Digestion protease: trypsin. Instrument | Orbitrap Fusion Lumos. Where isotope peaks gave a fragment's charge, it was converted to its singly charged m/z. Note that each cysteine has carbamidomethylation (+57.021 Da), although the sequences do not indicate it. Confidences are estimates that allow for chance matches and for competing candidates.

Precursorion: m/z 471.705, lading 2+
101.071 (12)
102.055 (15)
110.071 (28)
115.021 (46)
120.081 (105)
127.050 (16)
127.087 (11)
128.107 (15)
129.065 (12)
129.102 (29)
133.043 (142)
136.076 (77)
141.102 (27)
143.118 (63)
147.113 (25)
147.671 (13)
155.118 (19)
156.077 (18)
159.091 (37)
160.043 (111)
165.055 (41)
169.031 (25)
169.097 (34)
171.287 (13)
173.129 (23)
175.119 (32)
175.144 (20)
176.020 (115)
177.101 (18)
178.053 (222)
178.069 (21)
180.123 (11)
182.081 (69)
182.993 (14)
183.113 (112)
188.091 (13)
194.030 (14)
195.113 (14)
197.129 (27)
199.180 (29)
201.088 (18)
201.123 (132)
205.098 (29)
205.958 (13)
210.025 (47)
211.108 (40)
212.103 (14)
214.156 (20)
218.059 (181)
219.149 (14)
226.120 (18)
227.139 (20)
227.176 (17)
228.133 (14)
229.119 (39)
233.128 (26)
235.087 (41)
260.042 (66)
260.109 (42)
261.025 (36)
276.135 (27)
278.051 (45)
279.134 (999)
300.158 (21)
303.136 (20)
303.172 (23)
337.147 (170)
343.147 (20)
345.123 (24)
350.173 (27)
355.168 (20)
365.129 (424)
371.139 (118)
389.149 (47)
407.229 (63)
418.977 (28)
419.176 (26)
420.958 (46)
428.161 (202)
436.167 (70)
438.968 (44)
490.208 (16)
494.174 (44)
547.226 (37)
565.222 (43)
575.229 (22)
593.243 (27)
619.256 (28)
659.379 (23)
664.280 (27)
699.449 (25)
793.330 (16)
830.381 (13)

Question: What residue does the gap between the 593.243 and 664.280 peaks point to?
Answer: Observed difference: 71.037. Matching residue: alanine (A). Residue mass: 71.037.

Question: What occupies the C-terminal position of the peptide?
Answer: The residue is tyrosine (Y).

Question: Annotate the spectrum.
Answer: 182.08 is y(1) | 279.13 is y(2) | 350.17 is y(3) | 229.12 is b(2) | 389.15 is b(3) | 593.24 is b(5) | 664.28 is b(6) | 211.11 is b(2)-H2O | 371.14 is b(3)-H2O | 428.16 is b(4)-H2O | 575.23 is b(5)-H2O | 102.06 is a(1) | 201.12 is a(2) | 276.14 is internal GFA | 365.13 is internal CGF | 436.17 is internal CGFA | 120.08 is imm(F) | 133.04 is imm(C(cam)) | 136.08 is imm(Y)

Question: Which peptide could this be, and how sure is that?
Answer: EVCGFAPY (prob. 0.95)

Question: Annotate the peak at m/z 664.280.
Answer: You are looking at b(6) at m/z 664.280, which corresponds to the first 6 residues (EVCGFA), charge 1+.

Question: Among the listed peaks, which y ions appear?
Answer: y1, y2 and y3.

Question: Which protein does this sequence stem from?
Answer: Large ribosomal subunit protein eL36 (Rpl36, P47964), residues 46 to 53.